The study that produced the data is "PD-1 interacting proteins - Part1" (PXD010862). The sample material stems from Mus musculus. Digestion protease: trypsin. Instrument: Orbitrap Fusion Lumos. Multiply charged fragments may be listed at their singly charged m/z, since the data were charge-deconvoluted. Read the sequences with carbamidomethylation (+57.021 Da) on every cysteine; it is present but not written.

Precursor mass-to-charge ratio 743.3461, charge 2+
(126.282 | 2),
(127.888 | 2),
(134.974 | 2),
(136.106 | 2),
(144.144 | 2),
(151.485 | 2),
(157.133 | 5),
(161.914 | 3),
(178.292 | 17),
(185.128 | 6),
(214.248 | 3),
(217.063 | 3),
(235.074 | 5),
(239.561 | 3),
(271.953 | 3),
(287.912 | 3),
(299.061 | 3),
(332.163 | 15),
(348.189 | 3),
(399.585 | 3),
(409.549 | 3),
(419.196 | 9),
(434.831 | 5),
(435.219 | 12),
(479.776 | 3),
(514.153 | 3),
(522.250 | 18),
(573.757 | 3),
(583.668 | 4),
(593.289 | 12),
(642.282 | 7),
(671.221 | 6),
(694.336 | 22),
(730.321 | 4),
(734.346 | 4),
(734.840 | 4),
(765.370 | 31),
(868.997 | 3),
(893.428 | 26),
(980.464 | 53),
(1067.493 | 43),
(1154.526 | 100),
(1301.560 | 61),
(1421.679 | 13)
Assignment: ALM(+15.99)SSSQATASSSNK (confidence 99%)
Formula: C57H100N18O26S
Precursor mass error: -0.0 ppm
Share of listed intensity explained: 82%
Backbone bonds with an ion: 11 of 14
Fragment matches: a2+ at 157.13; b2+ at 185.13; int(M(+15.99)S-H2O) at 217.06; int(M(+15.99)S) at 235.07; b3+ at 332.16; y3+ at 348.19; b4+ at 419.20; y4+ at 435.22; y5+ at 522.25; y6+ at 593.29; y13-H2O++ at 642.28; y7+ at 694.34; parent-H2O++ at 734.35; parent-NH3++ at 734.84; y8+ at 765.37; y9+ at 893.43; y10+ at 980.46; y11+ at 1067.49; y12+ at 1154.53; y13+ at 1301.56